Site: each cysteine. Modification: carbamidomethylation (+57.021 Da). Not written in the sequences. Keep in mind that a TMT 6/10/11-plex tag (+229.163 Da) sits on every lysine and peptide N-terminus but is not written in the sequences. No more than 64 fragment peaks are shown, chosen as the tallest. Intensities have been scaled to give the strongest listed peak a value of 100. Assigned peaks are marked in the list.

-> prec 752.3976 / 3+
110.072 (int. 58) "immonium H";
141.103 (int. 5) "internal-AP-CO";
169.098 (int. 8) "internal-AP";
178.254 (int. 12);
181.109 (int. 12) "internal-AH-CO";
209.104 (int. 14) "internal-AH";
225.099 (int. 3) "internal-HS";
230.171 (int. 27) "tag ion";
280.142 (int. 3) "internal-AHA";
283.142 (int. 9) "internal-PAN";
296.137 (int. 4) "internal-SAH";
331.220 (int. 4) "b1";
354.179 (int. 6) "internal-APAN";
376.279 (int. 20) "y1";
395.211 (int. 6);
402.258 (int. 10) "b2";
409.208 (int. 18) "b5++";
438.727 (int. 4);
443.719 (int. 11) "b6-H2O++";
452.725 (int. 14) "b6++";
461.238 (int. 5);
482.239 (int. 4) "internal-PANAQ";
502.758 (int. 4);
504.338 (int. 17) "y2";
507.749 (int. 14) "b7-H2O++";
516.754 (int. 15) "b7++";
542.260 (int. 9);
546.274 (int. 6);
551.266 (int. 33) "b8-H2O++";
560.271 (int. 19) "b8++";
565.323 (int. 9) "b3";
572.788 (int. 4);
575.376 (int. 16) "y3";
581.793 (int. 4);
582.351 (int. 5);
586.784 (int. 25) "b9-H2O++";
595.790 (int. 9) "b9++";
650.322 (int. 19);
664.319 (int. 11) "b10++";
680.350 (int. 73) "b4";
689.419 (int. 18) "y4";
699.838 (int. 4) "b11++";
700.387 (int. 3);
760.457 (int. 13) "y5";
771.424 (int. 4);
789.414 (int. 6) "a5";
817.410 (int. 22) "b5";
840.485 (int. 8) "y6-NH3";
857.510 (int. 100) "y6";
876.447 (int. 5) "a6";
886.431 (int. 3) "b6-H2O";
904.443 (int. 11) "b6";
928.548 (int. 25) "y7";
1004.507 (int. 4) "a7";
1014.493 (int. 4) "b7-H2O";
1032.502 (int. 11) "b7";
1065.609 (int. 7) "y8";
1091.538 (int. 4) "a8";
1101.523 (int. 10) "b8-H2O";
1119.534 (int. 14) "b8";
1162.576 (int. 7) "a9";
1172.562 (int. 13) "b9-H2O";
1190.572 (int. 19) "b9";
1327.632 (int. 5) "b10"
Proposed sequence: TAYDHSQSAHAPANAQK
P(correct): 99%
Competing matches: none close
Calculated monoisotopic mass: 2254.1496 Da
Mass error: +9.5 ppm
Explained intensity: 90%
Protein match: Tail fiber protein (Dhaf_4815, B8FZ58)
Taxon: Desulfitobacterium hafniense
Observed mass: 2254.171 Da

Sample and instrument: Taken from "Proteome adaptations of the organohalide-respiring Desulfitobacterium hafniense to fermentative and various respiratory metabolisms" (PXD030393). The specimen is from Desulfitobacterium hafniense DCB-2. Recorded for this sample: strain: DCB-2; material: cells; extract: OFF-Gel peptide fraction; fraction: 10. enzyme=trypsin. These are HCD spectra acquired on Orbitrap Fusion Lumos.